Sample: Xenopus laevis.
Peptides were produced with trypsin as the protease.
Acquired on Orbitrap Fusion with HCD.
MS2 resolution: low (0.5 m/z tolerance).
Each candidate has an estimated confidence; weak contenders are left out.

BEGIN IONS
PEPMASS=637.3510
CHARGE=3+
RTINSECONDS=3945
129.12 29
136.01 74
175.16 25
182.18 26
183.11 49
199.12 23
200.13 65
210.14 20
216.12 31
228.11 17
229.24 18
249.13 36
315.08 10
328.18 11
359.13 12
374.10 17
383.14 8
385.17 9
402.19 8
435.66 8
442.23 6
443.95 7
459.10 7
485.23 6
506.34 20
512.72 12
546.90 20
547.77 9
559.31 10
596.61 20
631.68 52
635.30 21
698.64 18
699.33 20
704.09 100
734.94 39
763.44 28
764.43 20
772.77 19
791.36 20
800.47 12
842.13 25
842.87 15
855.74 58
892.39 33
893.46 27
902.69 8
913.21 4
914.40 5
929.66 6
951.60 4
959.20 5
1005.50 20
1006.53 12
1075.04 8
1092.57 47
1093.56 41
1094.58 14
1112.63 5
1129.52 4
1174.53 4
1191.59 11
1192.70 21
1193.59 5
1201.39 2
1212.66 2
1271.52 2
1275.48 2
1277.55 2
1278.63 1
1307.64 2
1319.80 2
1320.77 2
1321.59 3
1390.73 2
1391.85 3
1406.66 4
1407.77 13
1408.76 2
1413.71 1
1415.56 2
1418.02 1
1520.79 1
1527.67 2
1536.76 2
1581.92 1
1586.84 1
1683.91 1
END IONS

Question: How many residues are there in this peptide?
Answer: 16 residues long.

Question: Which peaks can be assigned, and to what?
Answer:
| m/z | ion |
|---|---|
| 704.09 | y12²⁺ |
| 136.01 | imm Y |
| 200.13 | a2 |
| 631.68 | prec-H2O³⁺ |
| 1092.57 | y9 |
| 892.39 | y7 |
| 763.44 | y6 |
| 175.16 | y1 |
| 842.13 | y14²⁺ |
| 635.30 | y5 |
| 210.14 | b2-H2O |
| 546.90 | y9²⁺ |
| 1005.50 | y8 |
| 596.61 | y10²⁺ |
| 506.34 | y4 |
| 228.11 | b2 |
| 374.10 | b3-NH3 |
| 800.47 | b7-H2O |
| 359.13 | y3 |
| 1006.53 | y8 13C |
| 1191.59 | y10 |
| 1406.66 | y12 |
| 1174.53 | y10-NH3 |
| 1129.52 | b10-H2O |
| 1320.77 | y11 13C |
| 1319.80 | y11 |

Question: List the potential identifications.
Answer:
1) QVYISQVSIEKEFLAR: 0.99